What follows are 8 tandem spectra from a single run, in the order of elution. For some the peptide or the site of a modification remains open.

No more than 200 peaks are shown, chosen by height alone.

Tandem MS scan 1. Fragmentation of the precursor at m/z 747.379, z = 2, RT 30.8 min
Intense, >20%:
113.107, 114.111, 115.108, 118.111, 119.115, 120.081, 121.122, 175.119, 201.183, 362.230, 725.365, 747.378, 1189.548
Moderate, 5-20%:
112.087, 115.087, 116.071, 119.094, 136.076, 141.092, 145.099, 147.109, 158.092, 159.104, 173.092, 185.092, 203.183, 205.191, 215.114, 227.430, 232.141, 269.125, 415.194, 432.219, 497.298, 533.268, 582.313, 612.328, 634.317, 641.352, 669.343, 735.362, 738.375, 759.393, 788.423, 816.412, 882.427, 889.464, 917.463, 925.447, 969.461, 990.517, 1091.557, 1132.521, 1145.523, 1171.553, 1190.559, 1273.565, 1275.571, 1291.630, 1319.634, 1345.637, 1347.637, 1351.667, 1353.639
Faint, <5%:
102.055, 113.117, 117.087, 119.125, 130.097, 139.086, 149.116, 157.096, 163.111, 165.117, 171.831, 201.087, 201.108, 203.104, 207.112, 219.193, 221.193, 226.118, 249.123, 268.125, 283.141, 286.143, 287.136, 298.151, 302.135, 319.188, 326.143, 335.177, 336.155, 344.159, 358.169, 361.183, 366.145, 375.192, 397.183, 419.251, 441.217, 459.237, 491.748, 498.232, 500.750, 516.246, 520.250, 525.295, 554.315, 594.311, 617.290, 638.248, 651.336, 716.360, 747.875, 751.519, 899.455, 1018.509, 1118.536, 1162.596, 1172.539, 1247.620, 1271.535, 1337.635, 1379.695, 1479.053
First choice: (itraq8)-GYSFTTTAE(cam)R [more likely than not, 70%]
Fragment annotation:
747.378  precursor 2+
121.122  tag reporter
113.107  tag reporter
118.111  tag reporter
114.111  tag reporter
115.108  tag reporter
119.115  tag reporter
175.119  y1
362.230  b1
1132.521  y9
969.461  y8
612.328  b3
497.298  a2
158.092  y1-NH3
759.393  b4
738.375  precursor-H2O 2+
882.427  y7
634.317  y5
533.268  y4
735.362  y6
432.219  y3
136.076  immonium Y
1319.634  b9
415.194  y3-NH3
112.087  immonium R-NH3
594.311  b3-H2O
747.875  precursor 2+ iso1
525.295  b2
113.117  tag reporter
617.290  y5-NH3
516.246  y4-NH3
344.159  y2-NH3
336.155  internal SFT
361.183  y2

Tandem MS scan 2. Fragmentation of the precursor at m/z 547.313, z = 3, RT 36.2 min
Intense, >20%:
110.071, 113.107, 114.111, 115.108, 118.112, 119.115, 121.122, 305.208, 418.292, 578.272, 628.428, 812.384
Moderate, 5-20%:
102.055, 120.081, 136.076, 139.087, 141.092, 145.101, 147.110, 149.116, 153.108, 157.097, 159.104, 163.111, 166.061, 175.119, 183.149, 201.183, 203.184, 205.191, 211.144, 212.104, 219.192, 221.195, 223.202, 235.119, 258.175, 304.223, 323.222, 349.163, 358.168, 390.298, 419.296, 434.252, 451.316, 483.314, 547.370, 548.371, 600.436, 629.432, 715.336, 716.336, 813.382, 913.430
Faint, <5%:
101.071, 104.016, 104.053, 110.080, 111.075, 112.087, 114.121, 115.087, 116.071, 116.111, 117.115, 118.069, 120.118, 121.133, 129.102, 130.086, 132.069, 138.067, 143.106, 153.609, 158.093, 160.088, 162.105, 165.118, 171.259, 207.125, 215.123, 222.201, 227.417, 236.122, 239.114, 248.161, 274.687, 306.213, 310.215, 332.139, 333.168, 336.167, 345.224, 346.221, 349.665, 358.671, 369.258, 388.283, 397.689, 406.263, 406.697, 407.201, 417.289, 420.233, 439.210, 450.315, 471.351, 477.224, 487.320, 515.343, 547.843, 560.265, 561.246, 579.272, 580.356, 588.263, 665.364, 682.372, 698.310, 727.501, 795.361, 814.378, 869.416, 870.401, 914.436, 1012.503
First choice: (itraq8)-LPLVTPHTQC(pam)R [more likely than not, 75%]
Fragment annotation:
418.292  b1
119.115  tag reporter
118.112  tag reporter
121.122  tag reporter
114.111  tag reporter
113.107  tag reporter
115.108  tag reporter
110.071  immonium H
812.384  y6
578.272  y4
628.428  b3
419.296  b1 iso1
235.119  internal PH
175.119  y1
813.382  y6 iso1
715.336  y5
349.163  y2
183.149  internal PL-CO
358.168  y5 2+
211.144  internal PL
390.298  a1
629.432  b3 iso1
716.336  y5 iso1
913.430  y7
600.436  a3
120.118  tag reporter
158.093  y1-NH3
332.139  y2-NH3
477.224  y3
795.361  y6-NH3
358.671  y5 2+ iso1
116.111  tag reporter
406.697  y6 2+
579.272  y4 iso1
515.343  b2
101.071  immonium Q
561.246  y4-NH3
698.310  y5-NH3
1012.503  y8
560.265  y4-H2O
236.122  internal PH iso1
914.436  y7 iso1
114.121  tag reporter
112.087  immonium R-NH3
239.114  y3 2+
310.215  internal PLV
207.125  internal PH-CO
397.689  y6-H2O 2+
117.115  tag reporter
814.378  y6 iso2
336.167  internal TPH
407.201  y6 2+ iso1
111.075  immonium H iso1
727.501  b4

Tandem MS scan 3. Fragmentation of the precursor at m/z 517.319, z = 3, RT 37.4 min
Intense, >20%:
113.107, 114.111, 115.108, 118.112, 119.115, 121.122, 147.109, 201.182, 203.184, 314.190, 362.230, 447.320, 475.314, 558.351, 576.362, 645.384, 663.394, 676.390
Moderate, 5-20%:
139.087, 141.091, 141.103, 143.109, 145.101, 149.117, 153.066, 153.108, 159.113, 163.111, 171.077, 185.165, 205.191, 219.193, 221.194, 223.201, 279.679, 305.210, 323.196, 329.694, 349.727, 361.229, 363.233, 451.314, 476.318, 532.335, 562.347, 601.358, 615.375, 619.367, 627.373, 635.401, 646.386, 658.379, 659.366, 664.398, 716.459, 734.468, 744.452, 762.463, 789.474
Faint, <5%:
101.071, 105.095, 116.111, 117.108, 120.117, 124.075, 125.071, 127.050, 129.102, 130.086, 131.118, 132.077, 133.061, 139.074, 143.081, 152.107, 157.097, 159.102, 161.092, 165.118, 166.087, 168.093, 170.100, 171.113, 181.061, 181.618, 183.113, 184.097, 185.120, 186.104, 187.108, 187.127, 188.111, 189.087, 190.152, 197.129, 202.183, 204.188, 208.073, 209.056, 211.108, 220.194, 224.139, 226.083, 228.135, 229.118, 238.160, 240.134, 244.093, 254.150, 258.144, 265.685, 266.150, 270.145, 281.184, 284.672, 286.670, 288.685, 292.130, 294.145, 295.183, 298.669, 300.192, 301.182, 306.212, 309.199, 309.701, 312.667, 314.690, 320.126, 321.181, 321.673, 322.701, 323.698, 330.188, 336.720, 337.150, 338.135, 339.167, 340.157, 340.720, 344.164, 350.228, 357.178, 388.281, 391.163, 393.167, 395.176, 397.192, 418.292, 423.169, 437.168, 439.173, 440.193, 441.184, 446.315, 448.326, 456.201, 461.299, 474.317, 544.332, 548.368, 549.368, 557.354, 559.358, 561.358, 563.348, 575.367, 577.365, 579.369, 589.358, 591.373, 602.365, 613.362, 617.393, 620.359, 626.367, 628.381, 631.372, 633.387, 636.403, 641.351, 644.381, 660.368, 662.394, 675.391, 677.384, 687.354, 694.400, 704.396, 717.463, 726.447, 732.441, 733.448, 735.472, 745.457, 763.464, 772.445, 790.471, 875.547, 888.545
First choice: unidentified

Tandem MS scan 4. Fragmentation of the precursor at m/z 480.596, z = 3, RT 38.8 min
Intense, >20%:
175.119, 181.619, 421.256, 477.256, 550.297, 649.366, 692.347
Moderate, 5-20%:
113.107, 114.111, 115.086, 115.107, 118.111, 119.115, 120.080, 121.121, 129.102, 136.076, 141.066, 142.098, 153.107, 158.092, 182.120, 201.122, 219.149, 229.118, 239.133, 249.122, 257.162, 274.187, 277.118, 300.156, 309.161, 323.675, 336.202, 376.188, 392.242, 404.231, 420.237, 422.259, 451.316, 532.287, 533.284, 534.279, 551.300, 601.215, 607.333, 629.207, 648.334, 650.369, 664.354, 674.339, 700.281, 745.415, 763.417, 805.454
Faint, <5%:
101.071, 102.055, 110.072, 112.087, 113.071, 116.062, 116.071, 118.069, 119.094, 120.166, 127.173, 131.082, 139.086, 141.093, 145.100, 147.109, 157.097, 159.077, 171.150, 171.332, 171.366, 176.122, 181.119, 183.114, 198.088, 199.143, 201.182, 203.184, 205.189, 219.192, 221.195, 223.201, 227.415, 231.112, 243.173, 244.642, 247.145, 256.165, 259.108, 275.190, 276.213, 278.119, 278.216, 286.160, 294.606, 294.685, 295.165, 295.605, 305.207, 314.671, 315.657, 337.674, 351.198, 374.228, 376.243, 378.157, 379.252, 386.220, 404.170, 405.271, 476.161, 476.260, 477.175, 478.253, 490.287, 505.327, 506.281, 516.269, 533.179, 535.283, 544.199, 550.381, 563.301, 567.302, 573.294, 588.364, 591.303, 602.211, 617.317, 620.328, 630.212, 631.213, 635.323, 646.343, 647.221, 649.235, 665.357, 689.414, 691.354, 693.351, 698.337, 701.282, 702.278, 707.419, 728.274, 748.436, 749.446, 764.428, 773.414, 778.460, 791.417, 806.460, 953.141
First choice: (itraq8)-D(cam)GTGVVEFVR [more likely than not, 75%]
Fragment annotation:
649.366  y5
550.297  y4
175.119  y1
477.256  b1
421.256  y3
692.347  b4
664.354  a4
113.107  tag reporter
534.279  b2
121.121  tag reporter
257.162  y2-NH3
118.111  tag reporter
119.115  tag reporter
114.111  tag reporter
229.118  internal VE
129.102  internal GV-CO
650.369  y5 iso1
532.287  y4-H2O
115.107  tag reporter
805.454  y7
607.333  a3
219.149  internal FV-CO
551.300  y4 iso1
158.092  y1-NH3
274.187  y2
201.122  internal VE-CO
249.122  internal EF-CO
674.339  b4-H2O
422.259  y3 iso1
277.118  internal EF
404.231  y3-NH3
376.188  internal VEF
141.066  internal GT-H2O
247.145  internal FV
748.436  y6
791.417  b5
102.055  immonium E
693.351  b4 iso1
112.087  immonium R-NH3
157.097  internal GV
171.150  internal VV-CO
806.460  y7 iso1
665.357  a4 iso1
635.323  b3
131.082  internal GT-CO
773.414  b5-H2O
176.122  y1 iso1
159.077  internal GT
275.190  y2 iso1
506.281  a2
516.269  b2-H2O
749.446  y6 iso1
199.143  internal VV
617.317  b3-H2O
256.165  internal GVV
535.283  b2 iso1
278.119  internal EF iso1
259.108  internal EF-H2O

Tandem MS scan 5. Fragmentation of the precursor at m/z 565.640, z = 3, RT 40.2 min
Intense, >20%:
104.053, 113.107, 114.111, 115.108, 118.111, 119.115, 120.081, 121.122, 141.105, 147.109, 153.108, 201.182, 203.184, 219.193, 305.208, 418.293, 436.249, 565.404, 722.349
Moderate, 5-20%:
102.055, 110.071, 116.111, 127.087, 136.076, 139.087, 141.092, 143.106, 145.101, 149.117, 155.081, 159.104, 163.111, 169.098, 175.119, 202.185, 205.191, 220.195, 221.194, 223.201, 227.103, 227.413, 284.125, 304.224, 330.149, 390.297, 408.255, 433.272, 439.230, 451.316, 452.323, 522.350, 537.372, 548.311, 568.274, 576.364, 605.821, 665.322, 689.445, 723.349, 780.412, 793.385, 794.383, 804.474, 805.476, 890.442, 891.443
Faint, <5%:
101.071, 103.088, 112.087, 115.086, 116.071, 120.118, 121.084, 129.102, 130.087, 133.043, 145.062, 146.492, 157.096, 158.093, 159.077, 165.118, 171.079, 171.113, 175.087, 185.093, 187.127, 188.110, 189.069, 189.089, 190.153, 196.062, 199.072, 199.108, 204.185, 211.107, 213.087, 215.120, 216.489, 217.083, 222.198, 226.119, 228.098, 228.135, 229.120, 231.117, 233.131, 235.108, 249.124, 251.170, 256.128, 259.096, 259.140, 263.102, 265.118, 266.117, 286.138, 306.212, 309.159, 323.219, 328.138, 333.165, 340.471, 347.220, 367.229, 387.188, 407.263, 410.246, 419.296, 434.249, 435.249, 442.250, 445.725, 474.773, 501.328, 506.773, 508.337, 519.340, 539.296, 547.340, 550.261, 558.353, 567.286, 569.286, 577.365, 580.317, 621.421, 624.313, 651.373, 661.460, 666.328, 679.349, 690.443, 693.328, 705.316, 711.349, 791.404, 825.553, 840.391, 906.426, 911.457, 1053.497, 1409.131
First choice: (itraq8)-ITGLDPAGPEYTR via the M+1 peak [almost certain, 99%]
Fragment annotation:
113.107  tag reporter
114.111  tag reporter
118.111  tag reporter
119.115  tag reporter
121.122  tag reporter
418.293  b1
115.108  tag reporter
722.349  y6
890.442  y8
175.119  y1
576.364  b3
102.055  immonium E
136.076  immonium Y
804.474  b5
793.385  y7
390.297  a1
723.349  y6 iso1
665.322  y5
891.443  y8 iso1
568.274  y4
439.230  y3
794.383  y7 iso1
284.125  internal DPA
116.111  tag reporter
689.445  b4
805.476  b5 iso1
519.340  b2
666.328  y5 iso1
226.119  internal PAG
158.093  y1-NH3
333.165  y5 2+
558.353  b3-H2O
501.328  b2-H2O
705.316  y6-NH3
577.365  b3 iso1
419.296  b1 iso1
286.138  internal GLD
120.118  tag reporter
445.725  y8 2+
387.188  internal TGLD
550.261  y4-H2O
690.443  b4 iso1
259.140  y2-NH3
112.087  immonium R-NH3

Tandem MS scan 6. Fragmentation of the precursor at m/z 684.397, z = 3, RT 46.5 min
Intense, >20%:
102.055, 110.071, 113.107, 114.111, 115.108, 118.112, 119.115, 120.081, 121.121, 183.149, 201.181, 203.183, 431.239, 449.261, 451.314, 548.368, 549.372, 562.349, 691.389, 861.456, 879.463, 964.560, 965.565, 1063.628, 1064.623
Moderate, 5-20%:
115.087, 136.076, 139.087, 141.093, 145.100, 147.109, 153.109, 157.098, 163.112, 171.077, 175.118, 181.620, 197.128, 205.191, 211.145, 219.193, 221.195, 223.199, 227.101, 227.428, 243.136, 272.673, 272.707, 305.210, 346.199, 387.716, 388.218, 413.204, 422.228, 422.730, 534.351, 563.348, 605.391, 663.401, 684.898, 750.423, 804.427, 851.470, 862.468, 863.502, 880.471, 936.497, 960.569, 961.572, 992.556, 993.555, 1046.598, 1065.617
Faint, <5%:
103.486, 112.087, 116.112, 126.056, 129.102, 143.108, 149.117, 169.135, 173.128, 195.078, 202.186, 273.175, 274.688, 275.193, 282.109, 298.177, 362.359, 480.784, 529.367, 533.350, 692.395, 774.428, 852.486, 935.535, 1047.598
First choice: unidentified

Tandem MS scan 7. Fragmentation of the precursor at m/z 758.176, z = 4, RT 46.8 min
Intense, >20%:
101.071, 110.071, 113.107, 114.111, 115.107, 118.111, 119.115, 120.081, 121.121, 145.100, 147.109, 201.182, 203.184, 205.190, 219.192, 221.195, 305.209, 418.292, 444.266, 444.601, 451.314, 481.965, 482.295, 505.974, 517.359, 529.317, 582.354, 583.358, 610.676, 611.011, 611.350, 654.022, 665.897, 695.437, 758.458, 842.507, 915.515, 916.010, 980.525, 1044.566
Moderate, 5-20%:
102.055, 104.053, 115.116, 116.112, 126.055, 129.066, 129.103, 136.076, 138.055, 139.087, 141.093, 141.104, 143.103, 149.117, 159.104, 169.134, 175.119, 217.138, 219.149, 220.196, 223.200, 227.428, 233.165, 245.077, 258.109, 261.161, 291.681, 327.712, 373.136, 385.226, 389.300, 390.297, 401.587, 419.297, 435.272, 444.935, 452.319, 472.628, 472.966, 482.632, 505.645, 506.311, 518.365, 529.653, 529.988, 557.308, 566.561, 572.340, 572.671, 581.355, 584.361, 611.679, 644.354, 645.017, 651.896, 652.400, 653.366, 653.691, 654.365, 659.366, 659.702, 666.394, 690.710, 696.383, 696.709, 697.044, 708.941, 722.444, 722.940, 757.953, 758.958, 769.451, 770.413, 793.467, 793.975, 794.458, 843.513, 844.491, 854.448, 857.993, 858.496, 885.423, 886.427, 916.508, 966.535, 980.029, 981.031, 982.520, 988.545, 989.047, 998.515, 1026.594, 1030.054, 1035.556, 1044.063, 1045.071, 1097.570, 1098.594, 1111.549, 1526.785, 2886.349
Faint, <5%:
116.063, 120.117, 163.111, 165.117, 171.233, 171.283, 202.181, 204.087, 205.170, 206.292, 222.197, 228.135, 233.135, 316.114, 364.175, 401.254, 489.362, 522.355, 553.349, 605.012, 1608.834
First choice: (itraq8)-LVHDK(itraq8)ELAAEDEQVFLMK(itraq8) via the M+2 peak [highly likely, 90%] / (itraq8)-LVHDK(itraq8)ELAAEDEQ(deam)VFLMK(itraq8) via the M+1 peak [less likely, 10%]
Fragment annotation for the leading candidate:
121.121  tag reporter
119.115  tag reporter
113.107  tag reporter
114.111  tag reporter
115.107  tag reporter
582.354  y2
451.314  y1
118.111  tag reporter
418.292  b1
611.011  b11 3+ iso1
444.266  b6 3+
610.676  b11 3+
916.010  b11 2+ iso1
101.071  immonium Q
444.601  b6 3+ iso1
305.209  intact tag
110.071  immonium H
980.525  b12 2+ iso1
1044.566  b13 2+ iso1
654.022  b12 3+ iso1
915.515  b11 2+
517.359  b2
482.295  b7 3+ iso1
695.437  y3
611.350  b11 3+ iso2
481.965  b7 3+
842.507  y4
665.897  b6 2+
583.358  y2 iso1
529.317  b9 3+
505.645  b8 3+
722.444  b7 2+
722.940  b7 2+ iso1
793.975  b9 2+ iso1
843.513  y4 iso1
980.029  b12 2+
666.394  b6 2+ iso1
529.653  b9 3+ iso1
1044.063  b13 2+
572.671  b10 3+ iso1
916.508  b11 2+ iso2
769.451  b4
452.319  y1 iso1
858.496  b10 2+ iso1
981.031  b12 2+ iso2
102.055  immonium E
1045.071  b13 2+ iso2
653.691  b12 3+
419.297  b1 iso1
857.993  b10 2+
327.712  b3 2+
529.988  b9 3+ iso2
104.053  immonium M
611.679  b11 3+ iso3
518.365  b2 iso1
572.340  b10 3+
482.632  b7 3+ iso2
116.112  tag reporter
373.136  internal DEQ
696.383  b13 3+
390.297  a1
584.361  y2 iso2
385.226  b4 2+
401.587  b5 3+ iso1
444.935  b6 3+ iso2
115.116  tag reporter
1035.556  b13-NH3 2+
793.467  b9 2+
291.681  y2 2+
401.254  b5 3+
120.117  tag reporter
489.362  a2
316.114  internal AED

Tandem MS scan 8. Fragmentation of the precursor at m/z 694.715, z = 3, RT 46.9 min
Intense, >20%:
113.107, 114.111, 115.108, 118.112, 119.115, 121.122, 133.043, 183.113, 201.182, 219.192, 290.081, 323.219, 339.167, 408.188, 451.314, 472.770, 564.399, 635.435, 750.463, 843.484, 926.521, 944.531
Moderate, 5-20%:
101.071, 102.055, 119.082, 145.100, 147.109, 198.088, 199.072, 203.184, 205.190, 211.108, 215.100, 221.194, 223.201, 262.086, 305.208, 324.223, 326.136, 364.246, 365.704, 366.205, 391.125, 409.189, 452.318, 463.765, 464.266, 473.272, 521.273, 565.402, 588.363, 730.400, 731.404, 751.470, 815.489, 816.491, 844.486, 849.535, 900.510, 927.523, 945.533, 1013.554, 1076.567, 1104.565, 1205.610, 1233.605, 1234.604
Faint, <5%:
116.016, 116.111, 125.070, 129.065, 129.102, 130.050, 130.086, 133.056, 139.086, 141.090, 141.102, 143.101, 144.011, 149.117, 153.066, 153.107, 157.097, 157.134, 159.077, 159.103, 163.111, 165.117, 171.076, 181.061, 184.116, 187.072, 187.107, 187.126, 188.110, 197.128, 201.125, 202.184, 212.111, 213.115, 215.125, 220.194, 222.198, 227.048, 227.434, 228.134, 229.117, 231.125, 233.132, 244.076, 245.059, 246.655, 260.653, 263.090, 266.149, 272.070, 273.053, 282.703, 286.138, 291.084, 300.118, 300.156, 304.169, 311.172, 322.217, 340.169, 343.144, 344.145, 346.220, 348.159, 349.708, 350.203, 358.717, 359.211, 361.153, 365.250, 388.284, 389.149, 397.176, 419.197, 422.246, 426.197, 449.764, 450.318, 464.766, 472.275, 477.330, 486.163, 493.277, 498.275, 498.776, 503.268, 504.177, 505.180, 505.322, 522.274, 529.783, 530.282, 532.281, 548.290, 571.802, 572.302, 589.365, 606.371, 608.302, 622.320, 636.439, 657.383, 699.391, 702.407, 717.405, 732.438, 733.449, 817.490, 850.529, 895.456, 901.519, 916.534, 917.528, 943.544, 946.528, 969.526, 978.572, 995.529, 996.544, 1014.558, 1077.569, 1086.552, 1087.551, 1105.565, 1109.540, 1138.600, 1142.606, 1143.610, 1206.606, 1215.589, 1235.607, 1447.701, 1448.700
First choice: (itraq8)-Q(-nh3)VQSLTC(cam)EVDALK(itraq8) [about even, 45%] / (itraq8)-QVQ(-nh3)SLTC(cam)EVDALK(itraq8) [less likely, 30%]
Fragment annotation for the leading candidate:
451.314  y1
115.108  tag reporter
113.107  tag reporter
114.111  tag reporter
118.112  tag reporter
121.122  tag reporter
564.399  y2
750.463  y4
843.484  b5
133.043  immonium C(cam)
119.115  tag reporter
926.521  b6-H2O
944.531  b6
635.435  y3
730.400  b4
101.071  immonium Q
102.055  immonium E
1233.605  b8
815.489  a5
927.523  b6-H2O iso1
452.318  y1 iso1
844.486  b5 iso1
1234.604  b8 iso1
945.533  b6 iso1
1104.565  b7
305.208  intact tag
751.470  y4 iso1
1205.610  a8
565.402  y2 iso1
1076.567  a7
849.535  y5
391.125  internal TC(cam)E
816.491  a5 iso1
731.404  b4 iso1
916.534  a6
636.439  y3 iso1
504.177  internal C(cam)EVD
1105.565  b7 iso1
389.149  internal C(cam)EV
1447.701  b10
1206.606  a8 iso1
1077.569  a7 iso1
286.138  internal VDA
344.145  internal EVD
978.572  y6
282.703  y2 2+
1087.551  b7-H2O iso1
1235.607  b8 iso2
116.111  tag reporter
702.407  a4
1448.700  b10 iso1
1086.552  b7-H2O
1138.600  y7
505.180  internal C(cam)EVD iso1
817.490  a5 iso2
1215.589  b8-H2O
300.156  internal DAL

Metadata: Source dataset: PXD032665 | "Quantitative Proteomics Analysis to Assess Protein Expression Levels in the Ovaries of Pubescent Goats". The sample originates from Capra hircus. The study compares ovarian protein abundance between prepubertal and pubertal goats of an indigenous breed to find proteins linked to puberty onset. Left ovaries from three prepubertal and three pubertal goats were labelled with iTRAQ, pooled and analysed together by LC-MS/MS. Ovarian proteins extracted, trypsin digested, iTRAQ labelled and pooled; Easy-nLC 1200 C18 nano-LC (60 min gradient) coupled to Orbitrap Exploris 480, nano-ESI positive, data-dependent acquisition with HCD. Recorded for this sample: strain: Anhui white goat; material: ovary; itraq mix: prepubertal and pubertal ovaries. The digest was prepared with trypsin.